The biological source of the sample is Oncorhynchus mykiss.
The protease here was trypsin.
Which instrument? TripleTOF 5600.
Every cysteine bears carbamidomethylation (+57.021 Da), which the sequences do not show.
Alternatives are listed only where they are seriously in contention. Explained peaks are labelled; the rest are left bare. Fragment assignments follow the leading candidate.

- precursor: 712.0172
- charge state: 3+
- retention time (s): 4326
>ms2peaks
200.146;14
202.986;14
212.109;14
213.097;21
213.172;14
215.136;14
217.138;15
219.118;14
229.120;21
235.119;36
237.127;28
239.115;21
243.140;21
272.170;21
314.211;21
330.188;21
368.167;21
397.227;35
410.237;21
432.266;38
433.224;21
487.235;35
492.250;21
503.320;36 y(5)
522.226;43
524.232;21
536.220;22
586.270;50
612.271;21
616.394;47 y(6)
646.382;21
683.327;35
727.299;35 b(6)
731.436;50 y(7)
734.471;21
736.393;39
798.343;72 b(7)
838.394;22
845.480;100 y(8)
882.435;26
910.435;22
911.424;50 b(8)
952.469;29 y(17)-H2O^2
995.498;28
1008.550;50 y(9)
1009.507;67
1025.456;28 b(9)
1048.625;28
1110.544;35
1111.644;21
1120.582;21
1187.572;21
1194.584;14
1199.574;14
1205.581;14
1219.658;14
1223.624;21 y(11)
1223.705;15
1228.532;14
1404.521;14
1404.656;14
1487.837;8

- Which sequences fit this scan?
  DPHTEFALNTYNDIASVVK 99%

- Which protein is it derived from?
  Collagen alpha-1(XII) chain (GSONMT00009192001, A0A060XAB2), residues 485 to 503 (other genes whose proteins hold it: 10).

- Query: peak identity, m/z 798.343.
  m/z 798.343 is assigned as b(7), that is, the first 7 residues (DPHTEFA), charge 1+.

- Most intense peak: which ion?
  The peak at m/z 845.480 is the ion y(8), which here means the last 8 residues (NDIASVVK), charge 1+.

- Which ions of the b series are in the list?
  b6, b7, b8 and b9.